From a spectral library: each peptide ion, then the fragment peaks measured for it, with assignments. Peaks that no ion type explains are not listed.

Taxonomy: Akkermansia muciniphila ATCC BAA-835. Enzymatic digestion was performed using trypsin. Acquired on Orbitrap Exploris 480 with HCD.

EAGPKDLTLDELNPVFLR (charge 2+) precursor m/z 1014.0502
BEGIN PEAKS
- 120.0807=27 imm F
- 175.1188=25 y1
- 283.1765=9 int GPK
- 325.1869=10 int LNP
- 631.3940=25 y5
- 693.3531=8 b7-H2O
- 711.3687=13 b7
- 745.4355=14 y6
- 812.4224=8 b8
- 858.5226=9 y7
- 885.4949=20 y15²⁺
- 914.0040=26 y16²⁺
- 949.5272=18 y17²⁺
- 987.5580=32 y8
- 1005.0377=100 parent-H2O²⁺
- 1040.5265=12 b10
- 1102.5852=30 y9
- 1215.6659=23 y10
- 1316.7205=36 y11
- 1429.8036=20 y12
- 1544.8196=22 y13
END PEAKS
Confidence: 0.99